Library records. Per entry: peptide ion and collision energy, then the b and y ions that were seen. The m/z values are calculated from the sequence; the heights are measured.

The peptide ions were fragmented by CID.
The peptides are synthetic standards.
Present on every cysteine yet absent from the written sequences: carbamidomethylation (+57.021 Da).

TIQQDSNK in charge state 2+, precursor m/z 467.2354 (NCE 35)
147.11/13 y1
215.14/28 b2
232.11/2 y4^2+
296.14/5 y5^2+
343.20/5 b3
360.17/27 y6^2+
586.28/3 b5
591.27/20 y5
719.33/100 y6
787.36/2 b7

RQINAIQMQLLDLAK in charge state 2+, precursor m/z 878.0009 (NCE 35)
285.17/2 b2
331.23/27 y3
398.25/7 b3
412.74/1 b7^2+
446.26/26 y4
466.27/3 y8^2+
478.26/13 b8^2+
512.29/11 b4
542.29/33 b9^2+
559.34/18 y5
583.33/29 b5
598.83/95 b10^2+
655.37/13 b11^2+
672.43/21 y6
679.38/7 y12^2+
696.42/80 b6
712.89/63 b12^2+
769.43/15 b13^2+
800.49/22 y7
824.47/90 b7
931.53/23 y8
955.51/54 b8
1059.59/21 y9
1083.57/61 b9
1172.67/7 y10
1196.66/54 b10
1243.71/8 y11
1309.74/45 b11
1357.75/5 y12
1424.77/100 b12
1470.83/4 y13
1537.85/30 b13
1598.89/7 y14
1608.89/36 b14

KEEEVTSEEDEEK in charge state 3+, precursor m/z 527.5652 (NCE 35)
194.10/1 b3^2+
203.10/1 y3^2+
258.14/9 b2
260.62/1 y4^2+
276.16/10 y2
308.15/8 b5^2+
325.14/5 y5^2+
358.68/76 b6^2+
387.19/7 b3
389.66/22 y6^2+
402.19/11 b7^2+
405.20/12 y3
433.17/92 y7^2+
466.71/55 b8^2+
483.70/98 y8^2+
520.22/51 y4
533.23/2 y9^2+
588.75/12 b10^2+
597.75/11 y10^2+
615.30/100 b5
649.27/91 y5
653.27/27 b11^2+
662.28/8 y11^2+
716.35/73 b6
717.79/57 b12^2+
726.80/4 y12^2+
778.31/46 y6
803.38/16 b7
865.34/70 y7
932.42/10 b8
966.39/15 y8
1061.46/1 b9

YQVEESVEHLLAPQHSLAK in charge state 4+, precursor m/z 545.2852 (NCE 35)
166.12/1 y3^2+
218.15/1 y2
228.47/1 y6^3+
278.17/1 y5^2+
284.50/1 y8^3+
292.13/19 b2
322.19/1 y9^3+
331.23/1 y3
342.20/1 y6^2+
359.89/1 y10^3+
390.72/11 y7^2+
391.20/11 b3
405.57/2 y11^3+
418.27/2 y4
426.24/2 y8^2+
448.59/1 y12^3+
481.61/1 y13^3+
482.78/2 y9^2+
510.62/6 y14^3+
520.24/1 b4
539.32/1 y10^2+
551.25/1 b9^2+
553.63/1 y15^3+
555.32/3 y5
587.62/1 b15^3+
596.65/8 y16^3+
607.79/2 b10^2+
607.85/2 y11^2+
616.64/1 b16^3+
629.67/100 y17^3+
649.28/1 b5
654.33/1 b17^3+
664.33/1 b11^2+
672.36/7 y18^3+
672.38/7 y12^2+
678.01/2 b18^3+
683.38/1 y6
699.85/2 b12^2+
721.91/2 y13^2+
736.31/1 b6
748.38/1 b13^2+
765.43/7 y14^2+
780.44/5 y7
812.40/1 b14^2+
829.95/18 y15^2+
835.38/1 b7
851.47/2 y8
894.47/4 y16^2+
924.45/1 b16^2+
944.00/1 y17^2+
964.43/1 b8
964.56/1 y9
980.99/1 b17^2+
1016.51/1 b18^2+
1077.64/1 y10
1101.48/1 b9
1214.57/1 b10
1214.70/1 y11
1327.65/1 b11
1398.69/1 b12
1442.81/1 y13

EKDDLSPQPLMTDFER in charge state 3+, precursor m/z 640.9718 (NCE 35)
187.09/1 b3^2+
226.12/10 y3^2+
258.14/4 b2
301.15/2 b5^2+
304.16/1 y2
334.16/2 y5^2+
373.17/5 b3
393.19/2 b7^2+
451.23/6 y3
456.22/14 y7^2+
457.22/23 b8^2+
488.20/9 b4
504.74/100 y8^2+
505.74/17 b9^2+
562.29/16 b10^2+
566.26/18 y4
601.28/17 b5
617.30/59 y10^2+
627.81/21 b11^2+
660.82/33 y11^2+
667.30/29 y5
678.33/5 b12^2+
688.31/22 b6
717.36/3 y12^2+
735.84/4 b13^2+
774.87/4 y13^2+
785.37/8 b7
798.35/37 y6
809.38/8 b14^2+
832.39/4 y14^2+
873.90/5 b15^2+
896.43/23 y15^2+
911.43/45 y7
913.43/32 b8
1008.48/46 y8
1010.48/6 b9
1123.56/2 b10
1136.54/1 y9
1233.59/1 y10
1254.60/1 b11

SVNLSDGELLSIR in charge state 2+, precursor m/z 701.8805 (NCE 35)
288.20/9 y2
301.15/16 b3
375.24/68 y3
394.24/1 y7^2+
414.23/16 b4
488.32/29 y4
495.27/1 y9^2+
501.27/9 b5
551.81/1 y10^2+
601.40/27 y5
608.83/63 y11^2+
616.29/12 b6
658.36/1 y12^2+
673.32/3 b7
730.45/7 y6
787.47/33 y7
802.36/9 b8
902.49/43 y8
915.44/14 b9
989.53/100 y9
1028.53/39 b10
1102.61/17 y10
1115.56/9 b11
1216.65/17 y11
1228.64/4 b12

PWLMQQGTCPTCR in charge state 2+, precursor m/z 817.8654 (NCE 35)
284.14/40 b2
335.15/6 y2
397.22/41 b3
426.18/56 y7^2+
436.20/9 y3
490.21/19 y8^2+
528.26/40 b4
533.25/85 y4
554.24/24 y9^2+
656.32/27 b5
676.30/17 y11^2+
693.28/68 y5
769.34/53 y12^2+
784.38/50 b6
794.33/42 y6
841.40/10 b7
851.35/100 y7
942.45/27 b8
979.41/56 y8
1102.48/25 b9
1107.47/50 y9
1199.53/1 b10
1238.51/50 y10
1300.58/7 b11
1351.59/49 y11
1460.61/36 b12
1537.67/3 y12

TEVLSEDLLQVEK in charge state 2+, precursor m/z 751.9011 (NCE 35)
231.10/20 b2
276.16/13 y2
330.17/36 b3
365.23/1 y6^2+
375.22/21 y3
443.25/22 b4
487.26/3 y8^2+
503.28/58 y4
530.28/9 b5
587.32/5 y10^2+
616.37/36 y5
636.86/30 y11^2+
659.32/23 b6
701.38/2 y12^2+
729.45/20 y6
774.35/6 b7
844.48/29 y7
887.44/17 b8
973.52/36 y8
1000.52/44 b9
1060.55/100 y9
1128.58/23 b10
1173.64/41 y10
1227.65/17 b11
1272.70/18 y11
1356.69/23 b12

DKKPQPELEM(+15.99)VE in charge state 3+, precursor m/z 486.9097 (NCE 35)
148.06/9 y1
235.14/2 b4^2+
244.13/2 b2
247.13/5 y2
299.17/1 b5^2+
347.70/1 b6^2+
372.22/3 b3
394.16/1 y3
412.22/1 b7^2+
468.76/27 b8^2+
469.28/27 b4
523.21/1 y4
533.28/2 b9^2+
597.34/2 b5
606.80/47 b10^2+
636.29/2 y5
656.33/100 b11^2+
672.35/1 y11^2+
694.39/1 b6
765.33/1 y6
823.43/1 b7
862.39/1 y7
936.51/1 b8
1065.56/1 b9
1087.50/1 y9